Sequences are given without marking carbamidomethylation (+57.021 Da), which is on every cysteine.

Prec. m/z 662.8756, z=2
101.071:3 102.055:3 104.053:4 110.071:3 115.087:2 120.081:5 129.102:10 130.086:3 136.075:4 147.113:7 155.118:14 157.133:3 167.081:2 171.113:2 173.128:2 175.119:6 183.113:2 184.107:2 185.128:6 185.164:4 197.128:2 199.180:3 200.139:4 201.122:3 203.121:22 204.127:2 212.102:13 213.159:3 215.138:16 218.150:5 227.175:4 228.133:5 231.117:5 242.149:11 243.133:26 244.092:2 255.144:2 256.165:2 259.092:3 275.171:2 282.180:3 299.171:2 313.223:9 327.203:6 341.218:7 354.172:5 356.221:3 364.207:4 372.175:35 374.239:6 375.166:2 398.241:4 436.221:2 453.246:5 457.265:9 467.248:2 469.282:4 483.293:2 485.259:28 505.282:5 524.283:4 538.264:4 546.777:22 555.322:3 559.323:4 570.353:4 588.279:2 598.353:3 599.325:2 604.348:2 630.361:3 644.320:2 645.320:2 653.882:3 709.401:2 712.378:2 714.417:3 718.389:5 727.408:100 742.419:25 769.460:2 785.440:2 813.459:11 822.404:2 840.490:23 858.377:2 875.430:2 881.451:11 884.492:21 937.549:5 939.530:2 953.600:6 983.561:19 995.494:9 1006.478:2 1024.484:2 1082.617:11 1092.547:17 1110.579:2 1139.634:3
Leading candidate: LEEIIPAGQVAGK, 95%
Elemental formula: C59H101N15O19 | Calculated monoisotopic mass: 1323.7398 Da | Precursor mass error: -2.4 ppm | Intensity explained: 44% | Backbone bonds with an ion: 9 of 12 | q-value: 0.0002 | Residues the ladder does not order: L1-E2, G8-Q9, A11-G12
Interpreted peaks: 727.408 (y8) | 372.175 (b3) | 485.259 (b4) | 243.133 (b2) | 840.490 (y9) | 215.138 (a2) | 1082.617 (y11) | 129.102 (y1-H2O) | 457.265 (a4) | 147.113 (y1) | 374.239 (y4) | 228.133 (int. VAG) | 453.246 (int. PAGQV) | 524.283 (int. PAGQVA) | 364.207 (y8^2+) | 559.323 (y6) | 130.086 (y1-NH3) | 630.361 (y7) | 282.180 (int. IPA) | 101.071 (immonium Q) | 102.055 (immonium E) | 467.248 (b4-H2O) | 299.171 (int. QVA) | 275.171 (y3)
Probable co-eluting peptide: VMPNYNVMGVAK [z=2] - 218.150 (y2) | 231.117 (b2) | 505.282 (y5) | 604.348 (y6) | 718.389 (y7) | 881.451 (y8) | 995.494 (y9) | 1092.547 (y10)

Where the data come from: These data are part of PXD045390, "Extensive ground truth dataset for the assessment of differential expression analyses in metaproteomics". The proteins underwent trypsin digestion. Spectra were acquired by HCD fragmentation; the instrument was Orbitrap Exploris 480.